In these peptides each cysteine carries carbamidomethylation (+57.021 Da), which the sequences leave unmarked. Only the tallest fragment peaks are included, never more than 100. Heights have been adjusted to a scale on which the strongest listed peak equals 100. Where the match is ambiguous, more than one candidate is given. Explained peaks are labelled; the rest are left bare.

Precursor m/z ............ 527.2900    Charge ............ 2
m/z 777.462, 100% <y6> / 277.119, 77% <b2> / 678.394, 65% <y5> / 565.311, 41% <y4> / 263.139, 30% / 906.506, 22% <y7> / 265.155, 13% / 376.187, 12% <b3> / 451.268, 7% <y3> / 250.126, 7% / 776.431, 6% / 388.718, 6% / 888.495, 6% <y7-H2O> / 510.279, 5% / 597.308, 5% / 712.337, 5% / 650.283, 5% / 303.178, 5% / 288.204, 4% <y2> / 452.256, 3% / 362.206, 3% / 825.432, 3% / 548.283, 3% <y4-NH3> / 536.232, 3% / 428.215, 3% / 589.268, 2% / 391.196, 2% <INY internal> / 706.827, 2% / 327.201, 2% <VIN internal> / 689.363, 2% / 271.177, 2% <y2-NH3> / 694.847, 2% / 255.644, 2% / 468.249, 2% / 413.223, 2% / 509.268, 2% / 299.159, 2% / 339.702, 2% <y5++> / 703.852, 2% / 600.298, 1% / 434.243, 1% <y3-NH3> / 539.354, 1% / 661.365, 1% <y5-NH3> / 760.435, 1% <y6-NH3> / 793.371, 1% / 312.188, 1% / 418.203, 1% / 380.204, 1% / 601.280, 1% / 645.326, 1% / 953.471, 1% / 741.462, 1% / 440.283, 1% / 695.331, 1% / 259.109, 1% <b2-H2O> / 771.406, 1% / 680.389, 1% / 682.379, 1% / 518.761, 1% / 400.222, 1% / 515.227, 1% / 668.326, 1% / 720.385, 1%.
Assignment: FEVINYIR (prob. 99%)
Monoisotopic mass: 1052.5655 Da
Mass error: -0.0 ppm
Share of listed intensity explained: 71%
Bonds covered: 6 of 7
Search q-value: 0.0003
From protein: Aminotransferase, class II (MXAN_3748, Q1D5Z3)
Protein positions: 255-262
Taxon: Myxococcus xanthus
Measured neutral mass: 1052.565 Da

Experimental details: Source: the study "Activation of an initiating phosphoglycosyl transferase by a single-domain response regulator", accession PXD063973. The origin of the sample is Myxococcus xanthus DK 1622. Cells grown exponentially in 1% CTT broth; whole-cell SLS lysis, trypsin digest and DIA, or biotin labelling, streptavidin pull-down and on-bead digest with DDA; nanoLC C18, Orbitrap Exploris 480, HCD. Conditions of this sample: strain: DK1622 background; material: cells. The proteins underwent trypsin digestion. Fragmentation by HCD; spectra measured on Orbitrap Exploris 480.